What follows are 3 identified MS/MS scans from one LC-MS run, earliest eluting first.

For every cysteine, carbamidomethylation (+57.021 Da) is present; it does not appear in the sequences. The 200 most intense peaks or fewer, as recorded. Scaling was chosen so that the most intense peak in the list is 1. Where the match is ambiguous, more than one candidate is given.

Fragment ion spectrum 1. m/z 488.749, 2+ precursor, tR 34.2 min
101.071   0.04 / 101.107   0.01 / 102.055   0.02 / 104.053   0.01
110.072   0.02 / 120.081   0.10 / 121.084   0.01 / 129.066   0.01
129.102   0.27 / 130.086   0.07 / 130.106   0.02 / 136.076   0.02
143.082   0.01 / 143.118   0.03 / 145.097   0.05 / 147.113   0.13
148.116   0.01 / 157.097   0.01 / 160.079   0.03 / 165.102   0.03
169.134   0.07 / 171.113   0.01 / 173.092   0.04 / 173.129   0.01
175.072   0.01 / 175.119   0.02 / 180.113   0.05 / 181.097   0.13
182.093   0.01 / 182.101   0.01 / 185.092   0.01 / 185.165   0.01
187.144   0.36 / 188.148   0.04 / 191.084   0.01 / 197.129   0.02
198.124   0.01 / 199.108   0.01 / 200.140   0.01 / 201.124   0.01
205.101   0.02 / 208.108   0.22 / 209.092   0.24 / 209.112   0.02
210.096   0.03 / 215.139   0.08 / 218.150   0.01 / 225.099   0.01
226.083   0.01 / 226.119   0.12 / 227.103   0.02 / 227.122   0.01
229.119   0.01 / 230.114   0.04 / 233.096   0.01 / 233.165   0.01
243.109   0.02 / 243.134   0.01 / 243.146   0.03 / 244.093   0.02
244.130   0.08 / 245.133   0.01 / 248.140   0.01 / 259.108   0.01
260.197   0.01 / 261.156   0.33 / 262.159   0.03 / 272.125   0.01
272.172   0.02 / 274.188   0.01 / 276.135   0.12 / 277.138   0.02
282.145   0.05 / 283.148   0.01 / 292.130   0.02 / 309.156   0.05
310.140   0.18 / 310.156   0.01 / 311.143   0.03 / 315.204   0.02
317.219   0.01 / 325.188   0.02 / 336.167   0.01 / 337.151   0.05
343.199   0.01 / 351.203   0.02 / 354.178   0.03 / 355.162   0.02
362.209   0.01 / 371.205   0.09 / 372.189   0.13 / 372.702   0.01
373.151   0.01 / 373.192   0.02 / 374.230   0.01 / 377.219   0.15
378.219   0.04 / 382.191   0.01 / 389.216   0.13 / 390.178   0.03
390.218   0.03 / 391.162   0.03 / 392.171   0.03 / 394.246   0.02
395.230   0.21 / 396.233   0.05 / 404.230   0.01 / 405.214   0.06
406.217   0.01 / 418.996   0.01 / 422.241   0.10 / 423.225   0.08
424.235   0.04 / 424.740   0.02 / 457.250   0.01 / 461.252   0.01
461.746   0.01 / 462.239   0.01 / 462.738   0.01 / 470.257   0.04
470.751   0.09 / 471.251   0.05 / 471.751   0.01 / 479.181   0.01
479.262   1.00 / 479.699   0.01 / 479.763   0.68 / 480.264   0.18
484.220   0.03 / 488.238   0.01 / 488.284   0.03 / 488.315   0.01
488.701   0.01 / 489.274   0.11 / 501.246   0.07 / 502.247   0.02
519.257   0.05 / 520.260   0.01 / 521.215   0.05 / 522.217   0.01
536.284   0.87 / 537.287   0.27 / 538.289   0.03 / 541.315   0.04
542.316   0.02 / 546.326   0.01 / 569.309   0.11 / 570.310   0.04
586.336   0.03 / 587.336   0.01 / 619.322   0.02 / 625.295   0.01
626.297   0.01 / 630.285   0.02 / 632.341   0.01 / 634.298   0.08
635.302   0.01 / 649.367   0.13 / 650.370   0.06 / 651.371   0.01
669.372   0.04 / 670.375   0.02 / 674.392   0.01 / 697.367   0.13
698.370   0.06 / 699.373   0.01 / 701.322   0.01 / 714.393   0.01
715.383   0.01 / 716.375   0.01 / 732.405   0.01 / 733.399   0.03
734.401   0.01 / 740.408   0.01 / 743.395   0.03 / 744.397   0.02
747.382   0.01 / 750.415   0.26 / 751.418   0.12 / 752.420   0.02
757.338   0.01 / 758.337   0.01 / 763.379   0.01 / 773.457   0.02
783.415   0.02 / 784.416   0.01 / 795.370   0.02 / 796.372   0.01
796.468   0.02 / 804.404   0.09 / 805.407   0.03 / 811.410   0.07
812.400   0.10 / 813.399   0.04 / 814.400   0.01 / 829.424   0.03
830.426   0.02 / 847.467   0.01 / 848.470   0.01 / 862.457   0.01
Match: TAGLLEGCR
Posterior probability: 0.90
Matched intensity: 5%
Backbone bonds with an ion: 6 of 8
Measured neutral mass: 975.483 Da
Ion assignments:
* 102.06 = immonium E
* 145.10 = a2
* 173.09 = b2
* 175.12 = y1
* 230.11 = b3
* 315.20 = a4
* 325.19 = b4-H2O
* 343.20 = b4
* 392.17 = y3
* 521.22 = y4
* 522.22 = y4 13C
* 634.30 = y5
* 635.30 = y5 13C
* 747.38 = y6
* 804.40 = y7
* 805.41 = y7 13C

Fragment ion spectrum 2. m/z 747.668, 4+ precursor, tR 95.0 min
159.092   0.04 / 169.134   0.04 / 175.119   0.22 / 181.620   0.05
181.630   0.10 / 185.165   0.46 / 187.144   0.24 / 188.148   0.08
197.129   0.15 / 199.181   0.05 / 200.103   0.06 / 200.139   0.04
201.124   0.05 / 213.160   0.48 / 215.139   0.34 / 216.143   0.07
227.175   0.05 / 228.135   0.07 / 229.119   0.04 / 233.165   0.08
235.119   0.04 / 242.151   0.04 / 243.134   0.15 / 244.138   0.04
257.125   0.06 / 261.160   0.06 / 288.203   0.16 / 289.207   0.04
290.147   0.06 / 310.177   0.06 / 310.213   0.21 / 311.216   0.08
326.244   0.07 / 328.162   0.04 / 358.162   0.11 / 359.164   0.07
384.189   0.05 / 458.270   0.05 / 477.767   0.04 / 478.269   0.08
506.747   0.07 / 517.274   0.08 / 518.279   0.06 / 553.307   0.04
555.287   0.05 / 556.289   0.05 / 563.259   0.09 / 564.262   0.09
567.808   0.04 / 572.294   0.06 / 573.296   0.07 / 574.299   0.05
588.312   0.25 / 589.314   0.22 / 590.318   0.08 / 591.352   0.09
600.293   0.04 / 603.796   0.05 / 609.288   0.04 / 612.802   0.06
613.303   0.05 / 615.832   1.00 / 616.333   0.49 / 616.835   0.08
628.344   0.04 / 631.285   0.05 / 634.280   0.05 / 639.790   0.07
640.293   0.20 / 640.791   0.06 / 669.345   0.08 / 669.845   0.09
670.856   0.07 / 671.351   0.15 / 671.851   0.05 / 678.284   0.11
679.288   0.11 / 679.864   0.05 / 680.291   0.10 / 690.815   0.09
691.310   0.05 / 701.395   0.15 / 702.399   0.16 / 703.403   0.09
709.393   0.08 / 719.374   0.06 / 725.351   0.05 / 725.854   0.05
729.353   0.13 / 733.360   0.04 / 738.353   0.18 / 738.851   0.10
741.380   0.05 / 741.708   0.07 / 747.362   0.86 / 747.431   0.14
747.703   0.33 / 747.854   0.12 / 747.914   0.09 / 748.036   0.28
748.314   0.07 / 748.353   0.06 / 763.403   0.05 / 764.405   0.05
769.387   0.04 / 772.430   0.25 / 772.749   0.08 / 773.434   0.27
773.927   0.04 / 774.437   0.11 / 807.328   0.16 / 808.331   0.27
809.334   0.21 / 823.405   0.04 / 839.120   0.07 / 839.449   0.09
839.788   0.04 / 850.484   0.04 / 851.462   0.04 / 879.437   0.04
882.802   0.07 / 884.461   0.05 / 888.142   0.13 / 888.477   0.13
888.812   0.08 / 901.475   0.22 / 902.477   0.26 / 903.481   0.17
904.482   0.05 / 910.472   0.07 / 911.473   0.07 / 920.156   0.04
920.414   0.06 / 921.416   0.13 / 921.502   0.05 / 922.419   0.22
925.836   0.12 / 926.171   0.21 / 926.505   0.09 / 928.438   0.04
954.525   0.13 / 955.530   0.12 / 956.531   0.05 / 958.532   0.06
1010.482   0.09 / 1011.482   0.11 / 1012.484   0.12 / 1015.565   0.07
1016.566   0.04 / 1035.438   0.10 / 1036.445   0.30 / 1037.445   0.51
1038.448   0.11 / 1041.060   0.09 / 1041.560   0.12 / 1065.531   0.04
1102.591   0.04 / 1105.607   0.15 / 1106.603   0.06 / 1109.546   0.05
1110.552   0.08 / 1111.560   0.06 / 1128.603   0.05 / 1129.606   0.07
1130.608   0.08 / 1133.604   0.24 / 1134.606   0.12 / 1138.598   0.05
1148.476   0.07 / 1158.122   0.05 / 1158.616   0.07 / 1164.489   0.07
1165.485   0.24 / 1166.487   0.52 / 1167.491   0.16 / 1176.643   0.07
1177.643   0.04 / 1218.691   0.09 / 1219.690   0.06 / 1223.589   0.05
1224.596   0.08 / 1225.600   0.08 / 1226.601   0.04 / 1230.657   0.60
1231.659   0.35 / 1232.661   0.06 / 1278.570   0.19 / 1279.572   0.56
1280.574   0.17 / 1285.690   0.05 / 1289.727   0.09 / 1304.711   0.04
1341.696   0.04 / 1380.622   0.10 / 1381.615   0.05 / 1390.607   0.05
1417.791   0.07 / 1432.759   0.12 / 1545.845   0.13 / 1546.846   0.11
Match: VLLFSLPHPEALLAQQPPDAMKPAIYK
Posterior probability: 0.90
Matched intensity: 25%
Backbone bonds with an ion: 11 of 26
Source protein: General transcription factor 3C polypeptide 2 (Gtf3c2, A0A8C2MDF3)
Organism: Cricetulus griseus
Measured neutral mass: 2986.643 Da
Ion assignments:
* 185.17 = a2
* 213.16 = b2
* 310.18 = y2
* 326.24 = b3
* 328.16 = AQQ internal
* 591.35 = y5
* 615.83 = y11^2
* 616.33 = y11^2 13C
* 616.84 = y11^2 13C2
* 670.86 = y12-H2O^2
* 671.35 = y12-NH3^2
* 671.85 = y12-NH3^2 13C
* 679.86 = y12^2
* 839.12 = y23^3
* 839.45 = y23^3 13C
* 839.79 = y23^3 13C2
* 850.48 = y7
* 888.14 = y24^3
* 888.48 = y24^3 13C
* 888.81 = y24^3 13C2
* 925.84 = y25^3
* 926.17 = y25^3 13C
* 926.51 = y25^3 13C2
* 1041.06 = y19^2
* 1041.56 = y19^2 13C
* 1133.60 = y10
* 1134.61 = y10 13C
* 1158.12 = y21^2
* 1158.62 = y21^2 13C
* 1230.66 = y11
* 1231.66 = y11 13C
* 1232.66 = y11 13C2
* 1341.70 = y12-NH3
Likely co-fragmented peptide: LTLEDLEDSWDR, 2+, precursor 746.35. Ions: y1 175.12, b2 215.14, y2 290.15, y4 563.26, b5 572.29, y5 678.28, y6 807.33, y7 920.41, y8 1035.44, y9 1164.49

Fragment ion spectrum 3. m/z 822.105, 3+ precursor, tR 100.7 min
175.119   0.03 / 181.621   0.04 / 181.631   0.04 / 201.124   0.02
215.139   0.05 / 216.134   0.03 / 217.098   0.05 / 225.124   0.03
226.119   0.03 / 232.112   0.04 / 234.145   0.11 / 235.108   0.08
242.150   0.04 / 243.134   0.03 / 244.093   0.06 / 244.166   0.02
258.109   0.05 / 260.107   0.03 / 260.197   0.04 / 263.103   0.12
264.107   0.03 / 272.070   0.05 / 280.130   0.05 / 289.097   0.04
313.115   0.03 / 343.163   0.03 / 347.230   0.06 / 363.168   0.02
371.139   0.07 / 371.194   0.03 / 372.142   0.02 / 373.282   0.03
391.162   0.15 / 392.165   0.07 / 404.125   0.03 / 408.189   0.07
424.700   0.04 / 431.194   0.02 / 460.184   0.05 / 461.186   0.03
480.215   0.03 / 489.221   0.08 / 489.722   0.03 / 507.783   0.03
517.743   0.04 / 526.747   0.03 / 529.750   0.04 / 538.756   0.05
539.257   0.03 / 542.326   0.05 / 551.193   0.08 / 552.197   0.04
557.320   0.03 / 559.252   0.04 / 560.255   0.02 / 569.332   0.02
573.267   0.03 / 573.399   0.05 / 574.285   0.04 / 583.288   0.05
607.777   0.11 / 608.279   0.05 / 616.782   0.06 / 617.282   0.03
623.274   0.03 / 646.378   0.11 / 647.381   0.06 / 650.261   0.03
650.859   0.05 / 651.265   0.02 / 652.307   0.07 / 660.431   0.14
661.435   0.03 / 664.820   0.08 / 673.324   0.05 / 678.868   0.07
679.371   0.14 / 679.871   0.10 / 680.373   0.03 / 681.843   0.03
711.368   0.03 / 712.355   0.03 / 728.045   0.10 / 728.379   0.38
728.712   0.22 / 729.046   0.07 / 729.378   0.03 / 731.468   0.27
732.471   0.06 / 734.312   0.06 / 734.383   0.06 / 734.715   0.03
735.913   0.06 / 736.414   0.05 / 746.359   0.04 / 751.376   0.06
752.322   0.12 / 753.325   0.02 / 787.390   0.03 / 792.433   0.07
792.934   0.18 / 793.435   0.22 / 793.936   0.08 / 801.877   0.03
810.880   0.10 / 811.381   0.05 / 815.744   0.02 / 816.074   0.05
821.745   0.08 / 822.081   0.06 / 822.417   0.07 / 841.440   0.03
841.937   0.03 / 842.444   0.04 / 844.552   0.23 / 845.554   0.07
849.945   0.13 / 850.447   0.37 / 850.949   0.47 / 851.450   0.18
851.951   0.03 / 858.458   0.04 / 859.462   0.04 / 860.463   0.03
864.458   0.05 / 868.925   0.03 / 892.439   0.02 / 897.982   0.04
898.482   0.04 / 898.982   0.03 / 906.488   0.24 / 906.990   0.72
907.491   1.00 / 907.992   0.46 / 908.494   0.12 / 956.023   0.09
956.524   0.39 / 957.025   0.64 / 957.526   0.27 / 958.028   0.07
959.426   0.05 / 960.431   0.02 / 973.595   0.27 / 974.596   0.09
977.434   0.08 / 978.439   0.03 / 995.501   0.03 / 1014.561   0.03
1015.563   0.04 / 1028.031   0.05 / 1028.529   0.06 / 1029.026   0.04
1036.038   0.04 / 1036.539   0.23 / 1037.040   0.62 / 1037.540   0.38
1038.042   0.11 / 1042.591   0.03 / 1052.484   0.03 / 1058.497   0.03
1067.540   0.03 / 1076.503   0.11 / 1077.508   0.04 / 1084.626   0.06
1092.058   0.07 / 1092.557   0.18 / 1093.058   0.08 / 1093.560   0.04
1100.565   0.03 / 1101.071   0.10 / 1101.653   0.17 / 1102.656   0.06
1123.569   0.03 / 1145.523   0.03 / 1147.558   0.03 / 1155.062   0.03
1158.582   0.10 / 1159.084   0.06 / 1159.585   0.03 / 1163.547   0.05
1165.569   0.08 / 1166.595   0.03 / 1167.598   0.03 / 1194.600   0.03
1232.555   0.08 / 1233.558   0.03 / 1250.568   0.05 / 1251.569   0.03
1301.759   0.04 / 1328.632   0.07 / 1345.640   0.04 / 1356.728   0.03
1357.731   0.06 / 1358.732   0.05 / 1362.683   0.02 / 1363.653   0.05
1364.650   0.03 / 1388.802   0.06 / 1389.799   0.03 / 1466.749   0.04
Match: ELEDHQPQVSSLQEIASSLLIK
Posterior probability: 0.99
Matched intensity: 20%
Backbone bonds with an ion: 14 of 21
Measured neutral mass: 2463.293 Da
Ion assignments:
* 215.14 = a2
* 225.12 = b2-H2O
* 243.13 = b2
* 260.20 = y2
* 371.19 = LQE internal
* 373.28 = y3
* 480.22 = b8-H2O^2
* 489.22 = b8^2
* 489.72 = b8^2 13C
* 529.75 = b9-H2O^2
* 538.76 = b9^2
* 539.26 = b9^2 13C
* 542.33 = y10-H2O^2
* 573.27 = b10-H2O^2
* 573.40 = y5
* 616.78 = b11-H2O^2
* 617.28 = b11-H2O^2 13C
* 660.43 = y6
* 661.44 = y6 13C
* 673.32 = b12-H2O^2
* 731.47 = y7
* 732.47 = y7 13C
* 734.31 = b6-H2O
* 746.36 = b13^2
* 752.32 = b6
* 753.33 = b6 13C
* 801.88 = b14-H2O^2
* 810.88 = b14^2
* 811.38 = b14^2 13C
* 844.55 = y8
* 845.55 = y8 13C
* 959.43 = b8-H2O
* 960.43 = b8-H2O 13C
* 973.60 = y9
* 974.60 = y9 13C
* 977.43 = b8
* 978.44 = b8 13C
* 1058.50 = b9-H2O
* 1076.50 = b9
* 1077.51 = b9 13C
* 1084.63 = y10-NH3
* 1101.65 = y10
* 1102.66 = y10 13C
* 1145.52 = b10-H2O
* 1232.56 = b11-H2O
* 1233.56 = b11-H2O 13C
* 1250.57 = b11
* 1251.57 = b11 13C
* 1301.76 = y12
* 1345.64 = b12-H2O
* 1363.65 = b12
* 1364.65 = b12 13C
* 1388.80 = y13
* 1389.80 = y13 13C
Likely co-fragmented peptide: FDQCVLDNLGWVRPDLGELSK, 3+, precursor 821.08. Ions: y2 234.15, b2 263.10, y3 347.23, b3 391.16, b4 551.19, y6 646.38, b5 650.26, y8 858.46, y9 1014.56, y12 1356.73

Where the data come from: The sample was sourced from Cricetulus griseus. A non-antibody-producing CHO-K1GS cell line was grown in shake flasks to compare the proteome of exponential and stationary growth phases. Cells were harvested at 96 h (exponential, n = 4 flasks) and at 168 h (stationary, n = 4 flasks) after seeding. Sample conditions: strain: CHO-K1GS (non-antibody producing); material: cell pellet; medium: CD FortiCHO with 4 mM L-glutamine; treatment: cycloheximide before harvest; dose: 100 µg/ml for 5 min; time: 96 h (exponential phase). Proteolysis: trypsin. Note that the data were acquired on Orbitrap Eclipse with HCD fragmentation.